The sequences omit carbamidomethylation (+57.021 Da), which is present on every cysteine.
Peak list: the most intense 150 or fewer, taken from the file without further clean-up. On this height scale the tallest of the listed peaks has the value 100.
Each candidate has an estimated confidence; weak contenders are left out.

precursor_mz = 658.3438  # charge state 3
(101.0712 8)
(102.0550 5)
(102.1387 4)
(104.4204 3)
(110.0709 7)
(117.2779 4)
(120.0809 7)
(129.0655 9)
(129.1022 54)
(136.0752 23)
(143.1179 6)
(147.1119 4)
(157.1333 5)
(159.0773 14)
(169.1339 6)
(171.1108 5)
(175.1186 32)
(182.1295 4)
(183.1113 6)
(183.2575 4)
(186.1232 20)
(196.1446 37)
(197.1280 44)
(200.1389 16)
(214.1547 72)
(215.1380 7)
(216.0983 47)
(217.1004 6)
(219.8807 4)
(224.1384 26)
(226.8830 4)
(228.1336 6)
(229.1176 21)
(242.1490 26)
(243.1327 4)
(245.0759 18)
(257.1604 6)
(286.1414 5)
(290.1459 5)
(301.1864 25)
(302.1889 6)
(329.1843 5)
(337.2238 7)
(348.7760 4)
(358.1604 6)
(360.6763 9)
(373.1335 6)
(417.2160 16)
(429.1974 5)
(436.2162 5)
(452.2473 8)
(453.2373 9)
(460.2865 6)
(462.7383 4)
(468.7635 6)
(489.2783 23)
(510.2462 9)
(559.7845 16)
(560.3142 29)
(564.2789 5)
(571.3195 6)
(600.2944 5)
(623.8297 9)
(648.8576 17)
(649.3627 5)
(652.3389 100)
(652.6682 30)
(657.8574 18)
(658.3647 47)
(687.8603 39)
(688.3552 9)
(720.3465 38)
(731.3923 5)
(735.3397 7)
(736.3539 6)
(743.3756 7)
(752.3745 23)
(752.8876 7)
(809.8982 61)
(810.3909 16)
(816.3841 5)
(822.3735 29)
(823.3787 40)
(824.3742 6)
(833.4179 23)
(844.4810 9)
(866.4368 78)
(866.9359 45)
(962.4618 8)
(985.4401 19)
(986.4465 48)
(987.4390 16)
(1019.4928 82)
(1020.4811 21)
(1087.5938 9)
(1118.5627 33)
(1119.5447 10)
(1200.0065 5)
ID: QILDEAGKVGELCAGKER
Estimated probability: 0.99
Alternatives: none in contention
Modifications: only the fixed ones
Chemical formula: C82H141N25O29S
Calculated mass: 1972.0048 Da
Mass error: +2.4 ppm
Matched intensity: 55%
Protein: Vinculin (VCL, P18206)
Species: Homo sapiens
Assigned peaks: 101.0712 a1; 102.0550 immonium E; 129.0655 int AG; 175.1186 y1; 186.1232 int GK; 214.1547 a2; 215.1380 int EL-CO; 224.1384 b2-H2O; 229.1176 int LD; 242.1490 b2; 243.1327 int EL; 245.0759 int DE; 257.1604 int AGK; 286.1414 int VGE; 337.2238 b3-H2O; 358.1604 int LDE; 360.6763 y6(2+); 373.1335 int DEAG; 417.2160 y7(2+); 429.1974 int LDEA; 452.2473 b4-H2O; 453.2373 b4-NH3; 468.7635 b9-H2O(2+); 489.2783 y4; 510.2462 y9(2+); 559.7845 y10(2+); 560.3142 y5; 623.8297 y11(2+); 652.3389 y12(2+); 687.8603 y13(2+); 720.3465 y6; 743.3756 y14-H2O(2+); 752.3745 y14(2+); 809.8982 y15(2+); 833.4179 y7; 866.4368 y16(2+); 866.9359 y16(2+) isotope; 962.4618 y8; 1019.4928 y9; 1118.5627 y10
Apparently also in the isolation window: TGGLYSCDITAR (2+), giving 159.0773 b2; 216.0983 b3; 460.2865 y4; 735.3397 y6; 822.3735 y7; 985.4401 y8

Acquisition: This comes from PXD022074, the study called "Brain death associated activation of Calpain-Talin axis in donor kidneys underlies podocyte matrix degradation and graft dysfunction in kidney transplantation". The sample was obtained from Homo sapiens. Digested with trypsin. Spectra from Q Exactive HF.